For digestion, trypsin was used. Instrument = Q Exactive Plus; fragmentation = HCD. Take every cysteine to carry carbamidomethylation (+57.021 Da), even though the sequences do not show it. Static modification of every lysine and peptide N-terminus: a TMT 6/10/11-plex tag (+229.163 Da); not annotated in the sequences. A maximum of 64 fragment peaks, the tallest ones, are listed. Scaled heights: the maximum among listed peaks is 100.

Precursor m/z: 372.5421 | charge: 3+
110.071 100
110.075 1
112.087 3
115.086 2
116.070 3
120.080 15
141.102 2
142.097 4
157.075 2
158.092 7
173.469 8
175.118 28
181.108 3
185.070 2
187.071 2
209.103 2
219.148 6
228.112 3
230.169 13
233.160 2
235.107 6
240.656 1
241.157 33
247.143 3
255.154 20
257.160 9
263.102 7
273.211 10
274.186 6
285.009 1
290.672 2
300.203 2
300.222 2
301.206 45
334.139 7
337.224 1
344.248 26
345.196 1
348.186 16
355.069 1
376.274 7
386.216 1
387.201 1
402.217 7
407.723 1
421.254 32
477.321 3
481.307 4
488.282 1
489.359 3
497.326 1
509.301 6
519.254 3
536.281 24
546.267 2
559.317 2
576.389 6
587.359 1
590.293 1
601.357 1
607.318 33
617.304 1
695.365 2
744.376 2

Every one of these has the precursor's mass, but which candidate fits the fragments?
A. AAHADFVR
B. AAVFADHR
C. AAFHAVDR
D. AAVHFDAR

(A)

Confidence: high
Identified fragments: immonium H at 110.07; immonium R-NH3 at 112.09; immonium F at 120.08; y1-NH3 at 158.09; y1 at 175.12; internal AH-CO at 181.11; internal AD at 187.07; internal AH at 209.10; internal FV-CO at 219.15; cleaved tag at 230.17; internal DF-CO at 235.11; internal FV at 247.14; b3^2 at 255.15; y2-NH3 at 257.16; internal DF at 263.10; a1 at 273.21; y2 at 274.19; b4^2 at 290.67; b1 at 301.21; internal ADF at 334.14; a2 at 344.25; b5^2 at 348.19; y3 at 421.25; a3 at 481.31; b3 at 509.30; y4-NH3 at 519.25; y4 at 536.28; y5-NH3 at 590.29; y5 at 607.32; b5 at 695.37; y6 at 744.38